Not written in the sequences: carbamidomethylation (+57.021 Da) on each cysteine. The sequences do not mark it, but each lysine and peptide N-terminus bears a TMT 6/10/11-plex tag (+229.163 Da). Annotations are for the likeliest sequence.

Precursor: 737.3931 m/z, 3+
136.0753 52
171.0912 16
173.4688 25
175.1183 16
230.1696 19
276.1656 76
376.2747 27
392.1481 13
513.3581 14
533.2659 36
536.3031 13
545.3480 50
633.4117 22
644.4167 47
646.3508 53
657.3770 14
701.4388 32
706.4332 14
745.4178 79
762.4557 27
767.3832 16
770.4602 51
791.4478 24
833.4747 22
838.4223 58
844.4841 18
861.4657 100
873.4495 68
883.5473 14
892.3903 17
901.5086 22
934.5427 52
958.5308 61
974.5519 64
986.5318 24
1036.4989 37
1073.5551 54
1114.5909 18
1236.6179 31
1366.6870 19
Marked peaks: y1 +R 175.1183 | y2 +T 276.1656 | y5 +AAD 533.2659 | y6 +I 646.3508 | y7 +V 745.4178 | y8 +V 844.4841 | y9 +G 901.5086 | y10 +G 958.5308 | y11 +D 1073.5551 | y12 +Y 1236.6179 | b3 +TTI 545.3480 | b4 +V 644.4167 | b5 +G 701.4388 | b6 +C 861.4657 | b7 +I 974.5519 | b11 1366.6870 | a6 833.4747 | imm(Y) 136.0753 | whole tag 230.1696
Matches: {"TTIVGCIYDGGVVIAADTR": "firm, 99%"}
PTMs: only the fixed ones; Mass error: -1.8 ppm; Intensity explained: 60%; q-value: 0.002; Protein: proteasome endopeptidase complex (CTHT_0054640, G0SBS7); Protein positions: 30-48; Organism: Chaetomium thermophilum; Cleavage: one end was not made by the enzyme; Order not shown by the fragments: T1-I3, A15-D17

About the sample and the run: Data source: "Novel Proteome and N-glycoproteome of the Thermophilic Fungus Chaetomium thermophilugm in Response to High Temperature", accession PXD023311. The material is from Thermochaetoides thermophila. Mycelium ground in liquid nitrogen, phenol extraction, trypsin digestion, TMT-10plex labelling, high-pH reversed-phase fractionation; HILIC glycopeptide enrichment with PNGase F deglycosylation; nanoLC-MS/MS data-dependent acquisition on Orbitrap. Digestion enzyme: trypsin. Note that the data were acquired on Q Exactive Plus with HCD fragmentation.